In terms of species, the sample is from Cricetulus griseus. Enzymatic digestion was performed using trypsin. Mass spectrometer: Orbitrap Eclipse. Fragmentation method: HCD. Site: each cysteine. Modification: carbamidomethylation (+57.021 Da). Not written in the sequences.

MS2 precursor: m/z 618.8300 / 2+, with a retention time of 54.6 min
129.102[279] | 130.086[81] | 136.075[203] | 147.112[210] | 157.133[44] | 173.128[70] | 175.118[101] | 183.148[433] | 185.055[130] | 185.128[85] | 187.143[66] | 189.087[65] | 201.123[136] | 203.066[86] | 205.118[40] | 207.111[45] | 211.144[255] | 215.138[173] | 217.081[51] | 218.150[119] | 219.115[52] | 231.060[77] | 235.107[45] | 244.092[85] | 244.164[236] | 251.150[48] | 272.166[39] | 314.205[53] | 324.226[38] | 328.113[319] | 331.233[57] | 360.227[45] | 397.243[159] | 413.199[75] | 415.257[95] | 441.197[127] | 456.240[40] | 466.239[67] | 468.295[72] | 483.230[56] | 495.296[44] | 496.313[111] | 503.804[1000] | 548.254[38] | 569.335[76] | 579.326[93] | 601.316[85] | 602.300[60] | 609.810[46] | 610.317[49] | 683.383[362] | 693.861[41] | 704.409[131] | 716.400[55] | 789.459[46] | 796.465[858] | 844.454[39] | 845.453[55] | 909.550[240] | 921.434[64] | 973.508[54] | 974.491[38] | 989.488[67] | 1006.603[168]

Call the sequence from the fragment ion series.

For precursor m/z 618.8300 and charge 2+: neutral mass 1235.645 Da.

y ions: C-terminus first, starting mass water plus a proton (19.018):
y1 147.112: +128.094 = K
y2 218.150: +71.038 = A
y3 331.233: +113.083 = L/I
y4 468.295: +137.062 = H
y5 569.335: +101.040 = T
y6 683.383: +114.048 = N
y7 796.465: +113.082 = L/I
y8 909.550: +113.085 = L/I
y9 1006.603: +97.053 = P
The whole peptide (MH+) lies 230.05 above the last y ion, matching perhaps D + D

b series, read from the N-terminus, starting from a proton (1.007):
b2 231.060: +230.053 = perhaps D + D
b3 328.113: +97.053 = P
b4 441.197: +113.084 = L/I

What the steps support is [230.053]PLLNTHLAK; they leave the rest open. Leu and Ile weigh the same, so both are written L.

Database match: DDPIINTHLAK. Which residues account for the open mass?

230.053: DD, 230.054 by calculation
Its calculated mass is 1235.651 Da, and the precursor gives 1235.645.

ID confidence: confident
Peaks accounted for:
m/z 129.102: y1-H2O
m/z 130.086: y1-NH3
m/z 147.112: y1
m/z 157.133: int(LA-CO)
m/z 183.148: int(PI-CO)
m/z 185.128: int(LA)
m/z 201.123: y2-NH3
m/z 203.066: a2
m/z 211.144: int(PI)
m/z 218.150: y2
m/z 231.060: b2
m/z 251.150: int(HL)
m/z 314.205: y3-NH3
m/z 324.226: int(PII)
m/z 328.113: b3
m/z 331.233: y3
m/z 413.199: a4
m/z 441.197: b4
m/z 466.239: int(INTH)
m/z 468.295: y4
m/z 495.296: y9-NH3++
m/z 503.804: y9++
m/z 569.335: y5
m/z 610.317: precursor-NH3++
m/z 683.383: y6
m/z 796.465: y7
m/z 909.550: y8
m/z 1006.603: y9